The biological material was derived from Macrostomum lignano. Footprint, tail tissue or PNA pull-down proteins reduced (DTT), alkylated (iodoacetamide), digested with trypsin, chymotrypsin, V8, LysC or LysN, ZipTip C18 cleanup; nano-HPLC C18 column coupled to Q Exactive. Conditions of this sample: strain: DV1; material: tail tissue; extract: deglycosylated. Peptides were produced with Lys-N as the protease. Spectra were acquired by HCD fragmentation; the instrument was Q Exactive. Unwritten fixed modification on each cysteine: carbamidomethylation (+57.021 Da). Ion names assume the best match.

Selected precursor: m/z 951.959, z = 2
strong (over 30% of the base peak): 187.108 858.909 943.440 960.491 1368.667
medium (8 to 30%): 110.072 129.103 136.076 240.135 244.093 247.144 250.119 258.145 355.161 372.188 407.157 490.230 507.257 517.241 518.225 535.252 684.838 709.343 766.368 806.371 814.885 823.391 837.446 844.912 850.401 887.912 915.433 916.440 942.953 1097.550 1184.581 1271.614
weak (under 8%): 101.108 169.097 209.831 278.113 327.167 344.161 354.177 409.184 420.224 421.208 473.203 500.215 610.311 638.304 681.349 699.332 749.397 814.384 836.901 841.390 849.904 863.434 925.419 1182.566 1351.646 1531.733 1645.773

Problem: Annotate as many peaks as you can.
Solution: 187.11 y2; 749.40 y7; 863.43 y8; 960.49 y9; 1097.55 y10; 1184.58 y11; 1271.61 y12; 1368.67 y13; 684.84 y13++; 1531.73 y14; 766.37 y14++; 887.91 y16++; 258.15 b2; 372.19 b3; 535.25 b4; 806.37 b7; 699.33 b12++; 1645.77 b14; 823.39 b14++; 858.91 b15++; 169.10 y2-H2O; 1351.65 y13-NH3; 240.14 b2-H2O; 354.18 b3-H2O; 355.16 b3-NH3; 517.24 b4-H2O; 518.23 b4-NH3; 925.42 b8-H2O; 814.38 b14-H2O++; 814.89 b14-NH3++; 849.90 b15-H2O++; 850.40 b15-NH3++; 101.11 a1; 507.26 a4; 942.95 precursor-H2O++; 244.09 int EN; 250.12 int NY-CO; 278.11 int NY; 407.16 int ENY; 409.18 int PSSH; 110.07 immonium H; 136.08 immonium Y

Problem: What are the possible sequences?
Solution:
  KENYPSSHPNSRFTAPA 0.99